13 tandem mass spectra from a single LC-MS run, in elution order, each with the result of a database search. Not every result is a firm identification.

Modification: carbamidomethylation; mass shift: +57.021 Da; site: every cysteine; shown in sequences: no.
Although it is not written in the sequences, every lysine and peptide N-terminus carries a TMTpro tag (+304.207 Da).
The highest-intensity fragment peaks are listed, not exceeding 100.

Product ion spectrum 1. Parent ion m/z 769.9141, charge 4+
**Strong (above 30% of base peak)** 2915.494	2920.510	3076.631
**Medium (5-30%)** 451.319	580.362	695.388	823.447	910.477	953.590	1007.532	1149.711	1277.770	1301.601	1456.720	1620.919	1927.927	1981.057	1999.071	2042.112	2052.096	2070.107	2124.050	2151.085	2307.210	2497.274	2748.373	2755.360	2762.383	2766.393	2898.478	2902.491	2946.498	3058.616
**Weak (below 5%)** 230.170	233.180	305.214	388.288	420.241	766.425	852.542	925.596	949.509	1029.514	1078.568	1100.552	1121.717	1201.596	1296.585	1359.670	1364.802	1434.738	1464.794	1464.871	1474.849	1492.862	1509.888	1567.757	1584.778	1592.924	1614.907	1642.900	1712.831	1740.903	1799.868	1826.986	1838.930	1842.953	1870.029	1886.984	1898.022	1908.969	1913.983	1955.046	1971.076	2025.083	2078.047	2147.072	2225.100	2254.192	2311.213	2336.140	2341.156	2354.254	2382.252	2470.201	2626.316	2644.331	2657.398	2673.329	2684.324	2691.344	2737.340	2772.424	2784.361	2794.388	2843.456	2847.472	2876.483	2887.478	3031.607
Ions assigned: no assignments
Rank 1: no confident match

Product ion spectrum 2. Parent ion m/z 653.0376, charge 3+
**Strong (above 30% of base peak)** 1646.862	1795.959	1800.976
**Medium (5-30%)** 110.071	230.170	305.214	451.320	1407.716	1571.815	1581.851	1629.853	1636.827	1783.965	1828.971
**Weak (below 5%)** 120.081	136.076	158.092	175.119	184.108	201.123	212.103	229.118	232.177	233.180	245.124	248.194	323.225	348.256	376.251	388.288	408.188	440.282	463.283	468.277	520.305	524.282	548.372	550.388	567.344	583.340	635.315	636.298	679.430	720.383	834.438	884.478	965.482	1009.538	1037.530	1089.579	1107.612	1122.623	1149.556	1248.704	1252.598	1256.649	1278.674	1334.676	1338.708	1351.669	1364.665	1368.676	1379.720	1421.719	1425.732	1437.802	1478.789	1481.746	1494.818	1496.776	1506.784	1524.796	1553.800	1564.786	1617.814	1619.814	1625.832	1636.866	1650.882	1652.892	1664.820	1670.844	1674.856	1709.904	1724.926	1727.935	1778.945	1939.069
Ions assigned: no assignments
Rank 1: no peptide assigned

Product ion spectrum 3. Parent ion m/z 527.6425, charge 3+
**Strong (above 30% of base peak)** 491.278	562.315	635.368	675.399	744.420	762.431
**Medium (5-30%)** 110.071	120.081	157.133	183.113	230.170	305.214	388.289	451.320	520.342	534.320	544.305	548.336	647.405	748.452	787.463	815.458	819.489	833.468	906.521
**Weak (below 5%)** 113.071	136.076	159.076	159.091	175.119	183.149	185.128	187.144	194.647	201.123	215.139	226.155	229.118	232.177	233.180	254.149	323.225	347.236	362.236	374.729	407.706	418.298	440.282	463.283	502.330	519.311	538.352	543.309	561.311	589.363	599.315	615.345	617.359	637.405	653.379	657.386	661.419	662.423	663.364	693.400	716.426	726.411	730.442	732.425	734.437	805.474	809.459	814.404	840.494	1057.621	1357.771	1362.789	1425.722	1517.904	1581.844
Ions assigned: no assignments
Rank 1: unassigned

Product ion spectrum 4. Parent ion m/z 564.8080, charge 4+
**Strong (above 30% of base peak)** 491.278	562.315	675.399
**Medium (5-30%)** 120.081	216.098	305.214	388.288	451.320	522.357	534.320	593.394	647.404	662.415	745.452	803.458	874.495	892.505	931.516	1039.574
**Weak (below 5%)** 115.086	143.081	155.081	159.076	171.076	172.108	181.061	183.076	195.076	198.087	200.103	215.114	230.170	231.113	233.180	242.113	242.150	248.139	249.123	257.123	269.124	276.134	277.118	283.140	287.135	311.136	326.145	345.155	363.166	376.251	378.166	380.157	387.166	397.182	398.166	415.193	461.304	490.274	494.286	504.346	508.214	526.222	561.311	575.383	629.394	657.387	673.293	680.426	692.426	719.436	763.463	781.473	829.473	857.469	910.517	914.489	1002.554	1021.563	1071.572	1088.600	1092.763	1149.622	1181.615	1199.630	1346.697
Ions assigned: no assignments
Rank 1: unidentified

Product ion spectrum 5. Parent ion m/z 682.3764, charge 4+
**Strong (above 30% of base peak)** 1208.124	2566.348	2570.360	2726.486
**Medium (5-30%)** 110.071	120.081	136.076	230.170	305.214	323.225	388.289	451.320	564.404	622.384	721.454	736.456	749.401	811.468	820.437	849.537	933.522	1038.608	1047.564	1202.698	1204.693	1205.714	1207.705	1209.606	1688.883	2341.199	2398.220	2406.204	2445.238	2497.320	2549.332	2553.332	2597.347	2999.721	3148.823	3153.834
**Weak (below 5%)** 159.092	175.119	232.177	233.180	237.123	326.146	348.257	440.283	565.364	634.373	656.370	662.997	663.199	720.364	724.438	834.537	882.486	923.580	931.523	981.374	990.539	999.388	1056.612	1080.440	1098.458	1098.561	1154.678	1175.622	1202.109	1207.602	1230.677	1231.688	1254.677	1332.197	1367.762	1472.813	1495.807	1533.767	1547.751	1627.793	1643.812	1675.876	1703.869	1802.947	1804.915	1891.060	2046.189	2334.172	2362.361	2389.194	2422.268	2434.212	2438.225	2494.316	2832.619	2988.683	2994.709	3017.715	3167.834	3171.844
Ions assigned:
| m/z | ion |
|---|---|
| 2726.486 | parent |
| 451.320 | y1 |
| 305.214 | tag ion |
| 1688.883 | y12 |
| 564.404 | y2 |
| 811.468 | y4 |
| 1038.608 | b4 |
| 1254.677 | b6 |
| 923.580 | b3 |
| 1703.869 | b10 |
| 1472.813 | y10 |
| 1802.947 | b11 |
| 1675.876 | a10 |
| 1367.762 | b7 |
| 724.438 | y3 |
| 348.257 | a1 |
Rank 1: AKDDSELEGQVISCLK, carrying a sodium ion in place of a proton (+21.982 Da) at an undetermined site [40%]

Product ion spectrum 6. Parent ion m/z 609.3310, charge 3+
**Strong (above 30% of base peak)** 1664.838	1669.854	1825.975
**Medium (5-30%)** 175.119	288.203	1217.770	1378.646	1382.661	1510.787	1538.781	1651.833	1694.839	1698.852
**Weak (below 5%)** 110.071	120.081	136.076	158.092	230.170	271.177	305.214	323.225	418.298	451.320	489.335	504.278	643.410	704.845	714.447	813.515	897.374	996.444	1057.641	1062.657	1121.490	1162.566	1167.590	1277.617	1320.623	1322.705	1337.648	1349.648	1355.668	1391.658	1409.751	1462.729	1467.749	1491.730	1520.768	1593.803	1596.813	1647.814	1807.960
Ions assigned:
| m/z | ion |
|---|---|
| 1825.975 | parent |
| 288.203 | y2 |
| 1538.781 | b12 |
| 175.119 | y1 |
| 1510.787 | a12 |
| 1320.623 | y12-NH3 |
| 504.278 | y4 |
| 1337.648 | y12 |
| 418.298 | b1 |
| 489.335 | b2 |
| 1322.705 | b10 |
| 704.845 | y13(2+) |
| 714.447 | b5 |
| 1409.751 | b11 |
| 1391.658 | y13-NH3 |
| 1520.768 | b12-H2O |
| 305.214 | tag ion |
| 996.444 | y8-NH3 |
| 897.374 | y7-NH3 |
| 643.410 | b4 |
| 158.092 | y1-NH3 |
| 813.515 | b6 |
| 271.177 | y2-NH3 |
Rank 1: IAPGAVVCVESEIR and a sodium ion in place of a proton (+21.982 Da), position not fixed by the fragments [90%]

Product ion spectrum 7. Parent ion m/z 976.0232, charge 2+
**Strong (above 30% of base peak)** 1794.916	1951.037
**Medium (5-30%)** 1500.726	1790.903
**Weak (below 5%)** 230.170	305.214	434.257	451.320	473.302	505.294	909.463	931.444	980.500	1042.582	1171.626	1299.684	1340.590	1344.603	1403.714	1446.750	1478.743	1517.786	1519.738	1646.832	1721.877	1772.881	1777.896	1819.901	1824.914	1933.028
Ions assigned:
| m/z | ion |
|---|---|
| 1951.037 | parent |
| 1500.726 | b12 |
| 451.320 | y1 |
| 1517.786 | y12 |
| 1042.582 | y8 |
| 434.257 | b1 |
| 1446.750 | y11 |
| 1299.684 | y10 |
| 909.463 | b5 |
| 305.214 | tag ion |
| 505.294 | b2 |
| 1171.626 | y9 |
| 980.500 | b6 |
Rank 1: EAFQEALAAAGDK and a sodium ion in place of a proton (+21.982 Da), position not fixed by the fragments [40%]

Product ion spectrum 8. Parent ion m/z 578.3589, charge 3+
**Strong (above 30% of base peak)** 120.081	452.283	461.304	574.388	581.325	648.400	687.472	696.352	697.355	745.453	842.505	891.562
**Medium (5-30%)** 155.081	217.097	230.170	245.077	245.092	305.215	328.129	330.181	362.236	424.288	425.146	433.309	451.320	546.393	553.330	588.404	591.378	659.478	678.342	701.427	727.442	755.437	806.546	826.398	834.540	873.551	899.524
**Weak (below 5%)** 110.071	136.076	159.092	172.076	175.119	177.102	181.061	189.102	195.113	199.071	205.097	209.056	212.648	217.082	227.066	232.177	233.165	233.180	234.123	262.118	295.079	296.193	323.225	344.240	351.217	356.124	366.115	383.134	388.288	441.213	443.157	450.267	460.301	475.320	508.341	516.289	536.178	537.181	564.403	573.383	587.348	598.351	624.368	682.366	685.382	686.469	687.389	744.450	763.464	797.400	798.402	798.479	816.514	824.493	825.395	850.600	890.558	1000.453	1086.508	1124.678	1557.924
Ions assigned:
| m/z | ion |
|---|---|
| 745.453 | y5 |
| 574.388 | b3 |
| 687.472 | b4 |
| 120.081 | imm F |
| 842.505 | y6 |
| 461.304 | b2 |
| 891.562 | b6 |
| 648.400 | y4 |
| 834.540 | b5 |
| 305.215 | tag ion |
| 451.320 | y1 |
| 362.236 | b1 |
| 155.081 | internal GP |
| 659.478 | a4 |
| 433.309 | a2 |
| 591.378 | y3 |
| 873.551 | b6-H2O |
| 546.393 | a3 |
| 727.442 | y5-H2O |
| 899.524 | y7 |
| 806.546 | a5 |
| 508.341 | y2 |
| 824.493 | y6-H2O |
| 1124.678 | b9-H2O |
| 450.267 | y7(2+) |
| 296.193 | y3(2+) |
| 205.097 | internal FG |
| 177.102 | internal FG-CO |
| 195.113 | internal PP |
Rank 1: GVLLFGPPGT[Dehydrated]GK [90%]
PTMs: dehydration on T10
Chemical formula: C70[13C]14H135N15[15N]4O19
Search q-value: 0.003
From protein: 26S proteasome regulatory subunit 7 (Psmc2, Q63347)
Protein's organism: Rattus norvegicus

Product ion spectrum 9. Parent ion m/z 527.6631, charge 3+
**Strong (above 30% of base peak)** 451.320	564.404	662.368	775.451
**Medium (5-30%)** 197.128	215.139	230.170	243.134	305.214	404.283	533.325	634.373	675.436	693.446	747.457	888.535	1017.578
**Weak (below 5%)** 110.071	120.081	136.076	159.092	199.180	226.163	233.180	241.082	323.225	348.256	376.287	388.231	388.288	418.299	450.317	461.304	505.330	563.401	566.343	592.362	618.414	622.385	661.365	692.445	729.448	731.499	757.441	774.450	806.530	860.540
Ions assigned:
| m/z | ion |
|---|---|
| 662.368 | b3 |
| 775.451 | b4 |
| 451.320 | y1 |
| 564.404 | y2 |
| 693.446 | y3 |
| 533.325 | b2 |
| 747.457 | a4 |
| 404.283 | b1 |
| 888.535 | b5 |
| 1017.578 | b6 |
| 634.373 | a3 |
| 675.436 | y3-H2O |
| 215.139 | internal EL-CO |
| 305.214 | tag ion |
| 243.134 | internal EL |
| 806.530 | y4 |
| 505.330 | a2 |
| 376.287 | a1 |
| 757.441 | b4-H2O |
| 860.540 | a5 |
| 226.163 | y1(2+) |
Rank 1: VEELIEIK [99%]
PTMs: only the fixed ones
Chemical formula: C60[13C]14H127N11[15N]4O21
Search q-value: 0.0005
From protein: FKBP-associated protein, isoform CRA_a (Glmn, A6KPI8)
Protein's organism: Rattus norvegicus

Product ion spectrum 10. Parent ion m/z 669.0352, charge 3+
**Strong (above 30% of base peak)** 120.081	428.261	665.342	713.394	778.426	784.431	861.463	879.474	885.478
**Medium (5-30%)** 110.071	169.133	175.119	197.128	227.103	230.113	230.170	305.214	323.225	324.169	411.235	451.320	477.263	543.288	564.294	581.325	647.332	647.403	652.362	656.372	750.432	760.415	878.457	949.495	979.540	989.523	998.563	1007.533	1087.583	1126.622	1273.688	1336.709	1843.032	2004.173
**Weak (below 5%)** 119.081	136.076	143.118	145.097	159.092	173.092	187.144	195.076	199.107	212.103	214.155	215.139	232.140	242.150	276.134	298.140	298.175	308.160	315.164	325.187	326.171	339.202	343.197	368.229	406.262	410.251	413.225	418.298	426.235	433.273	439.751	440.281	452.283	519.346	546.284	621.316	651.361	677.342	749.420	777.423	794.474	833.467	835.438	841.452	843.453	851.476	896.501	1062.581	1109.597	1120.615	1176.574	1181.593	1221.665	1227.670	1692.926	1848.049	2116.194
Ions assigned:
| m/z | ion |
|---|---|
| 428.261 | y4 |
| 665.342 | b4 |
| 885.478 | y9 |
| 778.426 | b5 |
| 713.394 | y7 |
| 861.463 | b6-H2O |
| 784.431 | y8 |
| 879.474 | b6 |
| 647.332 | b4-H2O |
| 1007.533 | b7 |
| 998.563 | y10 |
| 230.113 | internal TQ |
| 989.523 | b7-H2O |
| 760.415 | b5-H2O |
| 197.128 | internal PV |
| 564.294 | b3 |
| 477.263 | b2 |
| 543.288 | y5 |
| 750.432 | a5 |
| 175.119 | y1 |
| 411.235 | y4-NH3 |
| 305.214 | tag ion |
| 1126.622 | y11 |
| 979.540 | a7 |
| 656.372 | y6 |
| 169.133 | internal PV-CO |
| 325.187 | internal LTQ-H2O |
| 215.139 | internal TL |
| 546.284 | b3-H2O |
| 212.103 | internal TQ-H2O |
| 145.097 | internal TA-CO |
| 232.140 | y2 |
| 1227.670 | y12 |
| 1109.597 | y11-NH3 |
| 410.251 | y4-H2O |
| 343.197 | internal LTQ |
| 173.092 | internal TA |
| 214.155 | internal QI-CO |
| 187.144 | internal TL-CO |
| 1221.665 | b9 |
| 851.476 | a6 |
| 326.171 | internal LDP |
| 1120.615 | b8 |
| 242.150 | internal QI |
Rank 1: GDSTLTQITAGLDPVGR [99%]
PTMs: only the fixed ones
Chemical formula: C79[13C]7H146N22[15N]2O30
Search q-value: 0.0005
From protein: Guanine nucleotide-binding protein G(I)/G(S)/G(T) subunit beta-2 (Gnb2, P54313)
Protein's organism: Rattus norvegicus

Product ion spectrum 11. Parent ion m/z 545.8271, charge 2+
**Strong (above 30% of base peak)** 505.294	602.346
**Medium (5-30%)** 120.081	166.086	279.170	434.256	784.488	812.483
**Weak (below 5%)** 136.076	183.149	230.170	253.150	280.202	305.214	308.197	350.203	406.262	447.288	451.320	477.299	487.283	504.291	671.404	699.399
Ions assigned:
| m/z | ion |
|---|---|
| 505.294 | b2 |
| 602.346 | b3 |
| 812.483 | b5 |
| 784.488 | a5 |
| 434.256 | b1 |
| 120.081 | imm F |
| 279.170 | y2 |
| 166.086 | y1 |
| 477.299 | a2 |
| 487.283 | b2-H2O |
| 671.404 | a4 |
| 305.214 | tag ion |
| 699.399 | b4 |
| 406.262 | a1 |
| 308.197 | internal PPI |
Rank 1: EAPPIIF [99%]
PTMs: only the fixed ones
Chemical formula: C47[13C]7H84N8[15N]2O13
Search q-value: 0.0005

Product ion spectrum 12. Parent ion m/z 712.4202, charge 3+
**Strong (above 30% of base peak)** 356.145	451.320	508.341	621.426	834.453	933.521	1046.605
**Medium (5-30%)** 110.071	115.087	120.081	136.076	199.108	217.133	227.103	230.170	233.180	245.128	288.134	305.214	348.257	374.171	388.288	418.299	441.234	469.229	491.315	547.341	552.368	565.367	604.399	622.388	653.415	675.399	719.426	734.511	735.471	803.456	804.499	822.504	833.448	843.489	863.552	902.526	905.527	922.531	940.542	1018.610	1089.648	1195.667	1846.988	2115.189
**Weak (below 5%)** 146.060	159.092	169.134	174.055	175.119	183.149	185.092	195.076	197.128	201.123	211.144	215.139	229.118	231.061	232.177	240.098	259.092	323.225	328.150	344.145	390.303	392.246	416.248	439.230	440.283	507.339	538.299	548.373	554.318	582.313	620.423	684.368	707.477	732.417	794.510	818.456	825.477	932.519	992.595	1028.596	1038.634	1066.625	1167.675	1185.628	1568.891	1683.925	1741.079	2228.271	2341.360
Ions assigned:
| m/z | ion |
|---|---|
| 834.453 | b5 |
| 933.521 | b6 |
| 508.341 | y2 |
| 1046.605 | b7 |
| 356.145 | internal PEE |
| 621.426 | y3 |
| 451.320 | y1 |
| 227.103 | internal PE |
| 1089.648 | y7 |
| 469.229 | internal IPEE |
| 491.315 | b2 |
| 734.511 | y4 |
| 199.108 | internal PE-CO |
| 719.426 | b4 |
| 305.214 | tag ion |
| 604.399 | b3 |
| 905.527 | a6 |
| 863.552 | y5 |
| 1018.610 | a7 |
| 392.246 | b1 |
| 582.313 | internal PEEIL |
| 992.595 | y6 |
| 183.149 | internal IP-CO |
| 259.092 | internal EE |
| 229.118 | internal LD |
| 344.145 | internal LDD |
| 1028.596 | b7-H2O |
| 211.144 | internal IP |
| 231.061 | internal DD |
| 201.123 | internal LD-CO |
Rank 1: SVLDDVIPEEILGK [99%]
PTMs: only the fixed ones
Chemical formula: C84[13C]14H165N17[15N]4O30
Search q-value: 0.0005
From protein: mitogen-activated protein kinase kinase (Map2k4, A0ABK0L269)
Protein's organism: Rattus norvegicus

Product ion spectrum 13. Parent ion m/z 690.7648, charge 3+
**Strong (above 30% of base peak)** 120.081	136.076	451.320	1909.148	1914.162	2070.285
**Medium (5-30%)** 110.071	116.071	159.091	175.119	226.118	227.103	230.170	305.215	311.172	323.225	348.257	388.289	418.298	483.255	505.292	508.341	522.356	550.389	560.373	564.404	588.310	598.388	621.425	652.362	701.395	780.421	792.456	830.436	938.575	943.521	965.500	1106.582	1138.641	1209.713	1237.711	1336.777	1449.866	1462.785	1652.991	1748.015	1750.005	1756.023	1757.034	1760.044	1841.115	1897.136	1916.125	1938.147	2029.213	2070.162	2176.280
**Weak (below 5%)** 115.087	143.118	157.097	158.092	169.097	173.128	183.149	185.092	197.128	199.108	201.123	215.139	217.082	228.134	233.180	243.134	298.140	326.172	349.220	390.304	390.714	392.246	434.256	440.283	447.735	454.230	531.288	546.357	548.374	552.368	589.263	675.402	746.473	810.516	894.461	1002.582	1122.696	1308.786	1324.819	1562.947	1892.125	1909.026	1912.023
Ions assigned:
| m/z | ion |
|---|---|
| 2070.285 | parent |
| 451.320 | y1 |
| 1336.777 | b9 |
| 305.215 | tag ion |
| 508.341 | y2 |
| 418.298 | b1 |
| 1138.641 | b7 |
| 621.425 | y3 |
| 1652.991 | y12 |
| 1237.711 | b8 |
| 1449.866 | b10 |
| 1209.713 | a8 |
| 1562.947 | b11 |
| 390.304 | a1 |
| 1324.819 | y9 |
| 746.473 | b4 |
| 1308.786 | a9 |
Rank 1: INTILEQVVILGK + a sodium ion in place of a proton (+21.982 Da) (site open) [40%]

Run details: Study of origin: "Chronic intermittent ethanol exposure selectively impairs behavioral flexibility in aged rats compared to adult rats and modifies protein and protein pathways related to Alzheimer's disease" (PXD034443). Sample origin: Rattus norvegicus. Sample details: material: hippocampus; time: young adult (8 weeks old at start); tmt mix: ethanol gavage and water gavage rats; fraction: 24. Proteolysis: trypsin. Data acquired on Q Exactive HF.